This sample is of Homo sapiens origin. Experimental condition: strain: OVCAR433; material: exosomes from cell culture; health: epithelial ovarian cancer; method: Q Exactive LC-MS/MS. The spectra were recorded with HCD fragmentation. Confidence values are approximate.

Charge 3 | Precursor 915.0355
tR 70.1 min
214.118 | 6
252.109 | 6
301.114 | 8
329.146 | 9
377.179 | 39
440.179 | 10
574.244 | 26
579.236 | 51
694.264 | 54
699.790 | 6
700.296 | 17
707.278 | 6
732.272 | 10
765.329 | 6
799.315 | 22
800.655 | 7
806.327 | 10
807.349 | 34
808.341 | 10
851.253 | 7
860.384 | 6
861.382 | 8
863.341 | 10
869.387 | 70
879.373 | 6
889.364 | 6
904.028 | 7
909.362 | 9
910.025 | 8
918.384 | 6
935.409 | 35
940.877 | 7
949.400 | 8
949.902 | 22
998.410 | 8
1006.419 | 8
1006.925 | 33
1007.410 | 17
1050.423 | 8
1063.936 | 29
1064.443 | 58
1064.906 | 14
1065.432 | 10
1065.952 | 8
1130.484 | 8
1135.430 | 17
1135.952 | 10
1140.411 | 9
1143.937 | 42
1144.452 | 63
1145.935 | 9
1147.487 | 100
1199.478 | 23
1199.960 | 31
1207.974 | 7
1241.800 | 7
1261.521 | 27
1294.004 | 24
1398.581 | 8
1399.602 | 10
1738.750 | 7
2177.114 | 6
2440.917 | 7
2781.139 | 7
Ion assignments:
377.18: y3 +SDR
579.24: y5 +SD
694.26: y6 +D
807.35: y7 +L
935.41: y8 +Q
1050.42: y9 +D
1147.49: y10 +P
574.24: y10^2
1261.52: y11 +N
1398.58: y12 +H
699.79: y12^2
869.39: y15^2 +PLE
949.40: y16^2 +C[+57.0215]
1006.42: y17^2 +N
1063.94: y18^2 +D
1143.94: y19^2 +C[+57.0215]
1207.97: y20^2 +Q
1294.00: y22^2 +GD
214.12: b3 +GVG
329.15: b4 +D
732.27: b7 +QC[+57.0215]D
918.38: y8-NH3
860.38: y15-H2O^2
940.88: y16-NH3^2
1135.43: y19-NH3^2
1199.48: y20-NH3^2
440.18: b5-NH3
909.36: precursor-NH3^3
252.11: internal-HN
301.11: internal-GDQ
1064.44: y18^2 isotope
Best hit: GVGDQC[+57.0215]DNC[+57.0215]PLEHNPDQLDSDSDR
Match confidence: almost certain
Mods: carbamidomethylation on C6 and carbamidomethylation on C9
Backbone bonds with an ion: 17 of 23
From protein: Thrombospondin-1 (THBS1, P07996)
Position in protein: 828-851
Protein's organism: Homo sapiens
Order not shown by the fragments: G1-V2, P10-E12, S20-D21, S22-R24